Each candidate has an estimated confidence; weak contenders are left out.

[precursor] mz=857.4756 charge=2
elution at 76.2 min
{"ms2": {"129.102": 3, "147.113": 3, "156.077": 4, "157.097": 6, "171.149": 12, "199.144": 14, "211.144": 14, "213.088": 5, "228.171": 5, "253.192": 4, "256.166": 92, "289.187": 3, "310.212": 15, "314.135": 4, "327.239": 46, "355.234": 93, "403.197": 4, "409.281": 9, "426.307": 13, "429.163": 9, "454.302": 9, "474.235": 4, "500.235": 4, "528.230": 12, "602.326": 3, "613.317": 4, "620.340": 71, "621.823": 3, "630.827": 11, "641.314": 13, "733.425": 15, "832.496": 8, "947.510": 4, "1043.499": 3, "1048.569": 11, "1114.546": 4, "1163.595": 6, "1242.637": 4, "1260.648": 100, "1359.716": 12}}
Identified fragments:
147.113  y(1)
289.187  y(3)
620.340  y(6)
733.425  y(7)
832.496  y(8)
1048.569  y(10)
1163.595  y(11)
1260.648  y(12)
630.827  y(12)(2+)
1359.716  y(13)
157.097  b(2)
256.166  b(3)
355.234  b(4)
454.302  b(5)
602.326  y(6)-H2O
1242.637  y(12)-H2O
621.823  y(12)-H2O(2+)
129.102  a(2)
228.171  a(3)
327.239  a(4)
426.307  a(5)
171.149  internal-VV-CO
199.144  internal-VV
211.144  internal-LP
213.088  internal-PD
310.212  internal-VLP
314.135  internal-PDT
403.197  internal-PSFA
429.163  internal-PDTD
474.235  internal-PSFAA
528.230  internal-PDTDV
641.314  internal-PDTDVL
Call: VGVVVPDTDVLPSFAAK
Reliability: near certain
Chemical formula: C79H128N18O24; Error: +1.0 ppm; Share of listed intensity explained: 94%; Backbone bonds with an ion: 11 of 16; From protein: Long-chain-fatty-acid--CoA ligase 5 (ACSL5, Q9ULC5); Protein's organism: Homo sapiens; Precursor neutral mass: 1712.937 Da; Order not shown by the fragments: V1-G2, T8-D9, P12-F14

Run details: The biological material was derived from Homo sapiens. Recorded for this sample: material: liver tissue; method: LC-MS/MS, Q Exactive HF. Fragmentation method: HCD.